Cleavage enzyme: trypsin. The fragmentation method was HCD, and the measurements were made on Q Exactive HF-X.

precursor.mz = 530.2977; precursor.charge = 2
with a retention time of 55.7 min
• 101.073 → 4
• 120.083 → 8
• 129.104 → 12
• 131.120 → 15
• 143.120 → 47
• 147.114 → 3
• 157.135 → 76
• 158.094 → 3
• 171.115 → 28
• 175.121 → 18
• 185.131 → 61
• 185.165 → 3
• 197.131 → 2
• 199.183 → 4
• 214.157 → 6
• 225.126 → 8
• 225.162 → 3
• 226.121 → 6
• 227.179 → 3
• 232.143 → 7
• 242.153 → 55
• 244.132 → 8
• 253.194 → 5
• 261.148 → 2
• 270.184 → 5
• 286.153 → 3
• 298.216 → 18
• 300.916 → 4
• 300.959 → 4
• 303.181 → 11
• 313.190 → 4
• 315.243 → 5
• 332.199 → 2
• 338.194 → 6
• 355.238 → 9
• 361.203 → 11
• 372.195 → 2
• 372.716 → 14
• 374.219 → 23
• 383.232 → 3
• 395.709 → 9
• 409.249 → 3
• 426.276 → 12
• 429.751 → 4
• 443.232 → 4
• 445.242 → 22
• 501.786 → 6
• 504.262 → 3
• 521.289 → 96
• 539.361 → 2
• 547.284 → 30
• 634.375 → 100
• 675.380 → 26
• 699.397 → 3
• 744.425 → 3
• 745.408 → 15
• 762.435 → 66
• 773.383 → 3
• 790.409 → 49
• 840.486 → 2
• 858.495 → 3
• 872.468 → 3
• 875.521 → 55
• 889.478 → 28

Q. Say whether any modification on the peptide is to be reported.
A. No.

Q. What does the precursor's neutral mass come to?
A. 1058.581 Da, from (m/z − 1.00728) × 2.

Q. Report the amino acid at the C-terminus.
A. Arginine, written R.

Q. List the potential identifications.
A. GLVDKWWR
Confidence: high, 99%

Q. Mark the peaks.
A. precursor-18(2+) 521.29, y(5) 790.41, a(2) 143.12, y(3) 547.28, b(2) 171.12, y(6) 889.48, y(4) 675.38, y(6)(2+) 445.24, y(1) 175.12, y(2) 361.20, y(5)(2+) 395.71, y(4)(2+) 338.19, y(7)(2+) 501.79, b(3) 270.18, y(5)-17 773.38, b(6) 699.40, y(1)-17 158.09

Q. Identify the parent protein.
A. Phosphoketolase family protein (KII88_08430, A0AB35G1H8, Leuconostoc gelidum), residues 11 to 18; it is shared, with other genes numbering 1.